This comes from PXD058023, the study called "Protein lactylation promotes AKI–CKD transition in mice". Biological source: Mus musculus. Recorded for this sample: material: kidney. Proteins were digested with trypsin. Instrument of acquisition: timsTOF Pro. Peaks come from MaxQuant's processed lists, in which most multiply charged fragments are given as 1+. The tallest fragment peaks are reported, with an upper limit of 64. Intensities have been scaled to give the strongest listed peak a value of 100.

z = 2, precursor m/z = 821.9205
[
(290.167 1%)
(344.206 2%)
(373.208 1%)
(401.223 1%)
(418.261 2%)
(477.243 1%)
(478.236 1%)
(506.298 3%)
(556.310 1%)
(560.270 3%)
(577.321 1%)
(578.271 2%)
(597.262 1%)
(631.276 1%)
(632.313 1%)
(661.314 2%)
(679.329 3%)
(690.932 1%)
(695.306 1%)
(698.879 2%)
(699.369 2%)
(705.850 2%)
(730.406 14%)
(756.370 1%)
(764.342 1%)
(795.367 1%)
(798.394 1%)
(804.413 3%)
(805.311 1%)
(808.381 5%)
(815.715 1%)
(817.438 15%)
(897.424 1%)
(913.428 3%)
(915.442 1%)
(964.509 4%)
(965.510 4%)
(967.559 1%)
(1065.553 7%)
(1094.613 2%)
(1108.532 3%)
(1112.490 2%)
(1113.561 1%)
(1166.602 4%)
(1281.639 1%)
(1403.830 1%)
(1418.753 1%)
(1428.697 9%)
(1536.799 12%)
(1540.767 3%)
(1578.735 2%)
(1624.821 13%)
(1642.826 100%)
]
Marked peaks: 1642.826 -> precursor; 817.438 -> y7; 730.406 -> y6; 1428.697 -> y12; 1065.553 -> y9; 808.381 -> b7-H2O; 965.510 -> y8 isotope; 1166.602 -> y10; 964.509 -> y8; 913.428 -> b8; 560.270 -> b5-H2O; 679.329 -> b6; 661.314 -> b6-H2O; 705.850 -> y12-H2O++; 418.261 -> y3; 632.313 -> y11-H2O++; 756.370 -> y13-H2O++; 1281.639 -> y11; 373.208 -> int. TGK(hib)
Suggested sequence: LTFDTTFSPNTGK(hib)K
How sure: high
Molecular formula: C74H115N17O25 | Calculated monoisotopic mass: 1641.8250 Da | Error: +0.9 ppm | Share of listed intensity explained: 71% | Backbone bonds with an ion: 8 of 13 | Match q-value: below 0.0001 | Protein: Non-selective voltage-gated ion channel VDAC2 (Vdac2, Q60930) | Protein positions: 109-122 | Species: Mus musculus